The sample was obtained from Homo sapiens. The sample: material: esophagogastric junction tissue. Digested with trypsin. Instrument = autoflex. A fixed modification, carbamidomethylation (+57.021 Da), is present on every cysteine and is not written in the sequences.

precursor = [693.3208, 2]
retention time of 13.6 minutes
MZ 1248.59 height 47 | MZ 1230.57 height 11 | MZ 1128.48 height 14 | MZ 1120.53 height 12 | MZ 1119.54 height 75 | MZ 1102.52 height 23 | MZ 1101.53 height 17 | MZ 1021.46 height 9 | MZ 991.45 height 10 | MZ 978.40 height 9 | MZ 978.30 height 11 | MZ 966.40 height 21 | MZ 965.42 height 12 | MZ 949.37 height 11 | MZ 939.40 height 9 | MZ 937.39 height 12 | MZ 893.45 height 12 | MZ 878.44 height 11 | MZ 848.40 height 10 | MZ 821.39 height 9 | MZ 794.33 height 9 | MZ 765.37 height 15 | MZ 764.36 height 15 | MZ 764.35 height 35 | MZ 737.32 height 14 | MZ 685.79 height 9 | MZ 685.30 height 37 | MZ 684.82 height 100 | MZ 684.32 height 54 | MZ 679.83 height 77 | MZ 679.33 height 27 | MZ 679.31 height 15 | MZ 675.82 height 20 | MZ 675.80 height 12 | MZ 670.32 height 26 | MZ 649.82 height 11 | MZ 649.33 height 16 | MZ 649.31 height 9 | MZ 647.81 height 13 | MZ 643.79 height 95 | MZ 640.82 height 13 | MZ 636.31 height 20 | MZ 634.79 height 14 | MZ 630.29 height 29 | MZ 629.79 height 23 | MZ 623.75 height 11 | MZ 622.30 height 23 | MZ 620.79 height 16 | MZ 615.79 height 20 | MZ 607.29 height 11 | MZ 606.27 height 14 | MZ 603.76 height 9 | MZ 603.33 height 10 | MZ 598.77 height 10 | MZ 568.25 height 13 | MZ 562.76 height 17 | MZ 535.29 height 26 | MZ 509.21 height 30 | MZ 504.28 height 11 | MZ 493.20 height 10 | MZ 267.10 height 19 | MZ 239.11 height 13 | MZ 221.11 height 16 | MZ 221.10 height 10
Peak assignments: y6 (649.33) | y11 (1248.59) | b6 (737.32) | b7 +G (794.33) | y11-H2O (1230.57) | y11-H2O^2 (615.79) | p-H2O^2 (684.32) | p-NH3^2 (684.82)
Peptide candidates:
  HMIMHSGNPAYK (confidence 45%)
  something else (confidence 55%)
Measured neutral mass: 1384.627 Da